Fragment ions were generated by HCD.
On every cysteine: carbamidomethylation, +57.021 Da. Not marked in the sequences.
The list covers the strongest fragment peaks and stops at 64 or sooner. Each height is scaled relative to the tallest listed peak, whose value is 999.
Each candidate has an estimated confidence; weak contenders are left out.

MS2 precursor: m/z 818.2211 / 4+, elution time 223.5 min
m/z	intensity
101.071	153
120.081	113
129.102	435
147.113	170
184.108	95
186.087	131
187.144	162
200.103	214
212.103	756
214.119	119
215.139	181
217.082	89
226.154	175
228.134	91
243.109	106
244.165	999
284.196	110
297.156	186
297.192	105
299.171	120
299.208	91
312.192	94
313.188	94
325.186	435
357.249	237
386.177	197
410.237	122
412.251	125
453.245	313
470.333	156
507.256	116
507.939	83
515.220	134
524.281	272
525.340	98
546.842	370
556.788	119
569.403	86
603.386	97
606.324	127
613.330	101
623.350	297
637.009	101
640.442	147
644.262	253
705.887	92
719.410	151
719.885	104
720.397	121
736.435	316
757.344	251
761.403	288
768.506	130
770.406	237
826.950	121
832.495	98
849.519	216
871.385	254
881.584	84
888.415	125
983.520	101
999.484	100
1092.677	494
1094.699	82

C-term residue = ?
K = lysine.

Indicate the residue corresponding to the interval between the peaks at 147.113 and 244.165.
The gap equals 97.052 and corresponds to proline (P), which has a residue mass of 97.053.

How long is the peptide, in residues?
Its length is 31 residues.

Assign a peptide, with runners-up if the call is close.
RNDEELNKLLGGVTIAQGGVLPNIQAVLLPK
Assignment confidence: 0.99

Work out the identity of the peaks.
101.071	imm(Q)
129.102	y1-18
147.113	y1
184.108	internal PN-28
186.087	internal QG
187.144	internal TI-28
200.103	internal AQ
212.103	internal PN
214.119	internal GGV
215.139	internal TI
226.154	y2-18
228.134	internal LN
243.109	internal QGG
244.165	y2
284.196	internal LLG
299.171	internal QAV
313.188	internal IAQ
325.186	internal LPN
357.249	y3
386.177	b3
453.245	internal PNIQ
470.333	y4
515.220	b4
524.281	internal PNIQA
546.842	y10^2
556.788	b9^2
569.403	y5
603.386	y11^2
613.330	b10^2
623.350	internal PNIQAV
637.009	b18^3
640.442	y6
644.262	b5
719.885	b13^2
757.344	b6
761.403	b14-18^2
770.406	b14^2
826.950	b15^2
871.385	b7
881.584	y8
983.520	b19^2
999.484	b8
1092.677	y10

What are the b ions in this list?
b3, b4, b5, b6, b7, b8, b9, b10, b13, b14, b15, b18 and b19.

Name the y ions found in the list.
y1, y2, y3, y4, y5, y6, y8, y10 and y11.